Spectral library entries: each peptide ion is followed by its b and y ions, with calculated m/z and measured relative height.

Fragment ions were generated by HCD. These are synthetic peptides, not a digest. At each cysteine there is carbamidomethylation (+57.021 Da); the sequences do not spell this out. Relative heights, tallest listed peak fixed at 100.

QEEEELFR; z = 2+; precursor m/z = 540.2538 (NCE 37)
mass=822.399, rel=100, id=y6;
mass=175.119, rel=85, id=y1;
mass=564.314, rel=82, id=y4;
mass=322.187, rel=81, id=y2;
mass=435.271, rel=80, id=y3;
mass=693.357, rel=76, id=y5;
mass=951.442, rel=25, id=y7;
mass=258.108, rel=8, id=b2;
mass=387.151, rel=2, id=b3;
mass=905.389, rel=1, id=b7

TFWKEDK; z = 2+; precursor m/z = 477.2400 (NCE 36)
mass=705.357, rel=100, id=y5;
mass=391.182, rel=85, id=y3;
mass=519.277, rel=81, id=y4;
mass=262.140, rel=62, id=y2;
mass=147.113, rel=37, id=y1;
mass=249.123, rel=25, id=b2;
mass=426.716, rel=18, id=y6 2+;
mass=852.425, rel=10, id=y6;
mass=353.182, rel=9, id=y5 2+;
mass=692.340, rel=3, id=b5;
mass=435.203, rel=3, id=b3;
mass=807.367, rel=1, id=b6;
mass=563.298, rel=1, id=b4

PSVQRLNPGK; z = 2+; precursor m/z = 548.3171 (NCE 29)
mass=795.447, rel=100, id=b7;
mass=301.187, rel=85, id=y3;
mass=147.113, rel=44, id=y1;
mass=185.092, rel=30, id=b2;
mass=998.574, rel=25, id=y9;
mass=475.264, rel=23, id=b9 2+;
mass=911.542, rel=19, id=y8;
mass=812.474, rel=11, id=y7;
mass=204.134, rel=11, id=y2;
mass=499.791, rel=10, id=y9 2+;
mass=949.521, rel=8, id=b9;
mass=684.415, rel=7, id=y6;
mass=398.227, rel=6, id=b7 2+;
mass=568.320, rel=6, id=b5

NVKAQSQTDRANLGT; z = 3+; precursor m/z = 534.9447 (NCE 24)
mass=657.331, rel=100, id=b12 2+;
mass=713.873, rel=71, id=b13 2+;
mass=742.384, rel=57, id=b14 2+;
mass=120.066, rel=33, id=y1;
mass=177.087, rel=23, id=y2;
mass=214.119, rel=17, id=b2;
mass=695.358, rel=15, id=y13 2+;
mass=847.427, rel=15, id=y8;
mass=600.310, rel=7, id=b11 2+;
mass=746.379, rel=6, id=y7;
mass=541.309, rel=6, id=b5;
mass=429.227, rel=5, id=b8 2+;
mass=628.341, rel=4, id=b6;
mass=564.791, rel=3, id=b10 2+;
mass=378.704, rel=3, id=b7 2+;
mass=290.171, rel=3, id=y3;
mass=413.251, rel=3, id=b4;
mass=314.674, rel=3, id=b6 2+;
mass=756.400, rel=2, id=b7;
mass=972.474, rel=2, id=b9;
mass=744.892, rel=2, id=y14 2+;
mass=342.214, rel=1, id=b3;
mass=631.352, rel=1, id=y6;
mass=488.246, rel=1, id=y9 2+;
mass=271.158, rel=1, id=b5 2+

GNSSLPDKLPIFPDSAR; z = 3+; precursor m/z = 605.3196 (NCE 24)
mass=678.370, rel=100, id=y12 2+;
mass=545.268, rel=73, id=y5;
mass=692.336, rel=37, id=y6;
mass=902.473, rel=35, id=y8;
mass=451.740, rel=28, id=y8 2+;
mass=273.138, rel=27, id=y5 2+;
mass=346.672, rel=23, id=y6 2+;
mass=821.944, rel=20, id=y15 2+;
mass=778.428, rel=17, id=y14 2+;
mass=505.269, rel=17, id=b10 2+;
mass=912.479, rel=17, id=b9;
mass=734.912, rel=15, id=y13 2+;
mass=1122.615, rel=12, id=b11;
mass=635.346, rel=9, id=b12 2+;
mass=459.220, rel=9, id=b5;
mass=805.420, rel=8, id=y7;
mass=172.072, rel=8, id=b2;
mass=561.811, rel=7, id=b11 2+;
mass=333.188, rel=5, id=y3;
mass=259.104, rel=5, id=b3;
mass=1269.684, rel=5, id=b12;
mass=448.215, rel=5, id=y4;
mass=572.330, rel=3, id=y10 2+;
mass=1015.557, rel=3, id=y9;
mass=799.394, rel=3, id=b8;
mass=456.743, rel=2, id=b9 2+;
mass=556.273, rel=2, id=b6;
mass=346.136, rel=2, id=b4;
mass=784.901, rel=1, id=b15 2+;
mass=508.282, rel=1, id=y9 2+;
mass=629.843, rel=1, id=y11 2+;
mass=175.119, rel=1, id=y1;
mass=1009.531, rel=1, id=b10;
mass=1143.652, rel=1, id=y10

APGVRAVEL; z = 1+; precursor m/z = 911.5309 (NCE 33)
mass=780.436, rel=100, id=b8;
mass=481.288, rel=51, id=b5;
mass=743.441, rel=24, id=y7;
mass=651.394, rel=15, id=b7;
mass=552.325, rel=14, id=b6;
mass=587.351, rel=13, id=y5;
mass=226.119, rel=13, id=b3;
mass=325.187, rel=11, id=b4;
mass=840.494, rel=9, id=y8;
mass=169.097, rel=6, id=b2;
mass=686.420, rel=5, id=y6

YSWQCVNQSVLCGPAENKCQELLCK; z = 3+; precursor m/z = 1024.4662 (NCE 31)
mass=307.143, rel=100, id=y2;
mass=910.429, rel=48, id=y15 2+;
mass=1124.530, rel=44, id=y19 2+;
mass=1546.735, rel=42, id=y13;
mass=853.887, rel=41, id=y14 2+;
mass=420.228, rel=40, id=y3;
mass=533.312, rel=36, id=y4;
mass=773.871, rel=31, id=y13 2+;
mass=1003.479, rel=30, id=y17 2+;
mass=950.443, rel=26, id=y7;
mass=565.241, rel=25, id=b4;
mass=1192.581, rel=24, id=y9;
mass=1078.538, rel=20, id=y8;
mass=745.361, rel=20, id=y12 2+;
mass=147.113, rel=19, id=y1;
mass=1174.064, rel=18, id=y20 2+;
mass=1067.508, rel=17, id=y18 2+;
mass=1706.766, rel=17, id=y14;
mass=1321.624, rel=16, id=y10;
mass=1819.850, rel=15, id=y15;
mass=251.103, rel=15, id=b2;
mass=662.354, rel=12, id=y5;
mass=790.413, rel=10, id=y6;
mass=437.182, rel=10, id=b3;
mass=725.271, rel=9, id=b5

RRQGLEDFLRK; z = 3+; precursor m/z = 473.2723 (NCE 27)
mass=428.225, rel=100, id=b7 2+;
mass=563.366, rel=37, id=y4;
mass=147.113, rel=31, id=y1;
mass=558.301, rel=18, id=b9 2+;
mass=636.352, rel=17, id=b10 2+;
mass=370.712, rel=15, id=b6 2+;
mass=678.393, rel=14, id=y5;
mass=807.436, rel=9, id=y6;
mass=501.759, rel=9, id=b8 2+;
mass=339.700, rel=5, id=y5 2+;
mass=282.187, rel=5, id=y4 2+;
mass=221.138, rel=4, id=b3 2+;
mass=157.108, rel=4, id=b2 2+;
mass=416.298, rel=4, id=y3;
mass=631.354, rel=4, id=y10 2+;
mass=249.648, rel=3, id=b4 2+